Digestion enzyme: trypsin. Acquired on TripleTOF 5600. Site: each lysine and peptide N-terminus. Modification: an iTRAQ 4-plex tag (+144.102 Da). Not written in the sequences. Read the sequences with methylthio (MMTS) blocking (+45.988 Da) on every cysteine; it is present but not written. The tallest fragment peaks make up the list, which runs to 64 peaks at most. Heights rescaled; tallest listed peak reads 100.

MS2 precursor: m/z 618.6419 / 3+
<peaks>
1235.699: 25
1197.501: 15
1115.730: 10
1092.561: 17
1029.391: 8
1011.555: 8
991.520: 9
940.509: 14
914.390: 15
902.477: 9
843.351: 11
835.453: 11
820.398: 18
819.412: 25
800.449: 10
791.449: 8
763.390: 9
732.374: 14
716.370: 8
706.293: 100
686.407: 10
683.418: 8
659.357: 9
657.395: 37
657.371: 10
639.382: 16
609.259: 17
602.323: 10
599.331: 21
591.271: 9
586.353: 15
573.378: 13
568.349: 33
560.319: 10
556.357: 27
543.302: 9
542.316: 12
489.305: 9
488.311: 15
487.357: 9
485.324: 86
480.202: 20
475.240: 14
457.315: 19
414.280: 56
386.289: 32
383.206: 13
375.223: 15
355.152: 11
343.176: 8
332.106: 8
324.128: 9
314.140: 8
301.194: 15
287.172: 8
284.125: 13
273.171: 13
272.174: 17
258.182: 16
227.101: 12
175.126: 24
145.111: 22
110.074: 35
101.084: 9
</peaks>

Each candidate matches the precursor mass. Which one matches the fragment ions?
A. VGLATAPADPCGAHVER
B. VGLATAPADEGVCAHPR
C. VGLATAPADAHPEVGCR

C, peptide VGLATAPADAHPEVGCR. Match counts for b and y ions: 7 for A, 8 for B and 11 for C.

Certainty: secure
Fragment annotation:
| m/z | ion |
|---|---|
| 227.101 | int(PE) |
| 301.194 | b2 |
| 324.128 | int(DAH) |
| 386.289 | a3 |
| 414.280 | b3 |
| 480.202 | y4 |
| 485.324 | b4 |
| 568.349 | b5-18 |
| 586.353 | b5 |
| 639.382 | b6-18 |
| 657.395 | b6 |
| 706.293 | y6 |
| 843.351 | y7 |
| 914.390 | y8 |
| 940.509 | b9 |
| 1011.555 | b10 |
| 1197.501 | y11 |